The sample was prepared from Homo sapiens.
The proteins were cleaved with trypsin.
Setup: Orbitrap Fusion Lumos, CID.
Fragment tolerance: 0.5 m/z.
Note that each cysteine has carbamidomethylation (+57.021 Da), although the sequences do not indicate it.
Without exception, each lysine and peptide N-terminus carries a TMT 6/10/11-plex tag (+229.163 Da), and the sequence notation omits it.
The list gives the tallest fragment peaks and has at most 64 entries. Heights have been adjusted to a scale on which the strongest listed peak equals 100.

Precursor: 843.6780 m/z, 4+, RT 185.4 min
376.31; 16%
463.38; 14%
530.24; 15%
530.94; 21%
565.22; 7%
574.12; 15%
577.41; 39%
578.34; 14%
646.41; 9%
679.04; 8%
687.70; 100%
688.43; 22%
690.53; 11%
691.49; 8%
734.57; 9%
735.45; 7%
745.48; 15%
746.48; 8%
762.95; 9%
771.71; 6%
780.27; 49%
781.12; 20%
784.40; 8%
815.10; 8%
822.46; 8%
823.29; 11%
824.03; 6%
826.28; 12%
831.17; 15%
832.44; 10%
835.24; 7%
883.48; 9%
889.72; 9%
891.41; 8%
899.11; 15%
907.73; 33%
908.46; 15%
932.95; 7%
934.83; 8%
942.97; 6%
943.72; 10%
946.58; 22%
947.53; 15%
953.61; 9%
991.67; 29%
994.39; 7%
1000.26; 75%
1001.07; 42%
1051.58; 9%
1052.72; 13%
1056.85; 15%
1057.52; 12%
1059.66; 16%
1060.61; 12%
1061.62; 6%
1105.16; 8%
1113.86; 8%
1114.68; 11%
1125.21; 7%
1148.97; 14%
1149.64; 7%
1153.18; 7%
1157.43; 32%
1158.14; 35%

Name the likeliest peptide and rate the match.
1) TLSDVSNISNINASCVSESICNSLNSK, 99%

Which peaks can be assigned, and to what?
376.31 y1+; 463.38 y2+; 577.41 y3+; 690.53 y4+; 891.41 y6+; 1051.58 y7+; 734.57 y11++; 907.73 y14++; 942.97 y15++; 1000.26 y16++; 1056.85 y17++; 1113.86 y18++; 1157.43 y19++; 646.41 b4+; 745.48 b5+; 832.44 b6+; 946.58 b7+; 1059.66 b8+; 780.27 b13++; 578.34 y3+ isotope; 746.48 b5+ isotope; 947.53 b7+ isotope; 1060.61 b8+ isotope

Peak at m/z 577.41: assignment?
Peak at m/z 577.41, assigned y3+: the last 3 residues (NSK), charge 1+.

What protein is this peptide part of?
DNA topoisomerase 2-binding protein 1 (TOPBP1, Q92547), residues 310 to 336.